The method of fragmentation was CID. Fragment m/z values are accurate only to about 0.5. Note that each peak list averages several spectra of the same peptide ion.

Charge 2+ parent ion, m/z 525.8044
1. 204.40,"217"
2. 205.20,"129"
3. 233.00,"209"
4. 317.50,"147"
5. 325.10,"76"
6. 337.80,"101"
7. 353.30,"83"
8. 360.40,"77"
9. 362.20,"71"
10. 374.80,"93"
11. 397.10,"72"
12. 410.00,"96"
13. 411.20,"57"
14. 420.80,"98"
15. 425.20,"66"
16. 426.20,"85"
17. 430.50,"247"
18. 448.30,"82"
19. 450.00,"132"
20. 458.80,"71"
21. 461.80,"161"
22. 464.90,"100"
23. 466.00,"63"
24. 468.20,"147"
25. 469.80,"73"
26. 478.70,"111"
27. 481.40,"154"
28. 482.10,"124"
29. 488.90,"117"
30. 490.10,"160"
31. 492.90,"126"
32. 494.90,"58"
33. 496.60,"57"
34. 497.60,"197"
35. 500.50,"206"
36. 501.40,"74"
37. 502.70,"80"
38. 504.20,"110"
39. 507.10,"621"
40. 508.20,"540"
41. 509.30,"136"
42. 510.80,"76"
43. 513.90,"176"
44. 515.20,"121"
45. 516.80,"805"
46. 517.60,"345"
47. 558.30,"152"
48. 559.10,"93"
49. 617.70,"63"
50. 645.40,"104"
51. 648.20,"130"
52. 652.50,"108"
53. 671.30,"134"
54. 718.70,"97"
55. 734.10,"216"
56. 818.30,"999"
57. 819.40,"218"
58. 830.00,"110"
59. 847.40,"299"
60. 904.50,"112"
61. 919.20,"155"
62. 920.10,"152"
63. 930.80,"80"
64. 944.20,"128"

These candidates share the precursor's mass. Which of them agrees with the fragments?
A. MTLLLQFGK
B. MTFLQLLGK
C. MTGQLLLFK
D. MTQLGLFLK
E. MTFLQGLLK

The answer is B, MTFLQLLGK.

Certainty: very strong, 99%
Assigned peaks:
* 233.00 = b2
* 362.20 = b3-H2O
* 516.80 = precursor-H2O 2+
* 558.30 = y5
* 671.30 = y6
* 818.30 = y7
* 819.40 = y7 M+1
* 847.40 = b7
* 904.50 = b8